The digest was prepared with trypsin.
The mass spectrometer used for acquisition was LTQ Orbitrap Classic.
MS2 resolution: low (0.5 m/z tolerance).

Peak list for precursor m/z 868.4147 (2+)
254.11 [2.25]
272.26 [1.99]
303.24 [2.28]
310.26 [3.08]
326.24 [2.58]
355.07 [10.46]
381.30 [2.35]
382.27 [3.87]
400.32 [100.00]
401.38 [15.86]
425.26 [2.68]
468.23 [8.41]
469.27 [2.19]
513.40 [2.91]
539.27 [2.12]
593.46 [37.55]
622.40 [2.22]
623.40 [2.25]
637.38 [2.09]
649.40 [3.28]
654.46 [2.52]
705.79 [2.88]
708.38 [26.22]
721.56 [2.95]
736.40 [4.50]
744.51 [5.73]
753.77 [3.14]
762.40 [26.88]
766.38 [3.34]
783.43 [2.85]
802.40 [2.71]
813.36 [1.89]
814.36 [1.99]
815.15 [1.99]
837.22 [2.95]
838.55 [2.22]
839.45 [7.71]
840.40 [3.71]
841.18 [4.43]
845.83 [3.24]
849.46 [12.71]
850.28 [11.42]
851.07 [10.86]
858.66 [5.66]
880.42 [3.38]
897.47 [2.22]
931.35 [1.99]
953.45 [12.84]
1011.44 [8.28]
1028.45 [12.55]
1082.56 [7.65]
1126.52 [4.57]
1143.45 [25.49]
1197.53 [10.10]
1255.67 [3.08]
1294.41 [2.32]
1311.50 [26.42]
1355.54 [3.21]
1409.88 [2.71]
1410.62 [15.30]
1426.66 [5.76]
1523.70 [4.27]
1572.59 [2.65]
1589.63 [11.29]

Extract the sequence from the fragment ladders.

The precursor appears at m/z 868.4147 with charge 2+; its neutral mass is 1734.815 Da.

We read the y series from the C-terminus, starting from water plus a proton (19.018):
y2 310.26: +291.24 = possibly K/Q + Y
y3 381.30: +71.04 = A
y5 593.46: +212.16 = possibly D + P, or L/I + V
y6 708.38: +114.92 = D
y7 839.45: +131.07 = M
y8 953.45: +114.00 = N
y9 1082.56: +129.11 = E
y10 1197.53: +114.97 = D
y11 1311.50: +113.97 = N
y12 1410.62: +99.12 = V
y13 1523.70: +113.08 = L/I
End of the y ladder to MH+: 212.12 = possibly D + P, or L/I + V

We read the b series from the N-terminus, starting from a proton (1.007):
b ion 326.24: +325.23 = an unassigned stretch
b ion 425.26: +99.02 = V
b ion 539.27: +114.01 = N
b ion 654.46: +115.19 = D
b ion 783.43: +128.97 = E
b ion 897.47: +114.04 = N
b ion 1028.45: +130.98 = M
b ion 1143.45: +115.00 = D
b ion 1355.54: +212.09 = possibly D + P, or L/I + V
b ion 1426.66: +71.12 = A
b ion 1589.63: +162.97 = Y
From the final b ion to the whole peptide (MH+ minus water): 128.18 = K/Q

Reading, N- to C-terminus: [212.12 Da]LVNDENMD[212.09 Da]AY(K/Q) (unresolved stretches are given as masses). L is written for L/I.

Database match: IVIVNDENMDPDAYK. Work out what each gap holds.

IV weighs 212.152, for the gap of 212.12.
PD weighs 212.080, for the gap of 212.09.
Its calculated mass is 1734.813 Da, and the precursor gives 1734.815.

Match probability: 0.99
Annotated peaks: [(310.26, "y(2)"), (326.24, "b(3)"), (381.30, "y(3)"), (425.26, "b(4)"), (468.23, "y(8)-H2O++"), (539.27, "b(5)"), (593.46, "y(5)"), (637.38, "b(6)-NH3"), (654.46, "b(6)"), (705.79, "y(12)++"), (708.38, "y(6)"), (762.40, "y(13)++"), (766.38, "b(7)-NH3"), (783.43, "b(7)"), (839.45, "y(7)"), (840.40, "y(7) isotope"), (880.42, "b(8)-NH3"), (897.47, "b(8)"), (953.45, "y(8)"), (1011.44, "b(9)-NH3"), (1028.45, "b(9)"), (1082.56, "y(9)"), (1126.52, "b(10)-NH3"), (1143.45, "b(10)"), (1197.53, "y(10)"), (1294.41, "y(11)-NH3"), (1311.50, "y(11)"), (1355.54, "b(12)"), (1410.62, "y(12)"), (1426.66, "b(13)"), (1523.70, "y(13)"), (1572.59, "b(14)-NH3"), (1589.63, "b(14)")]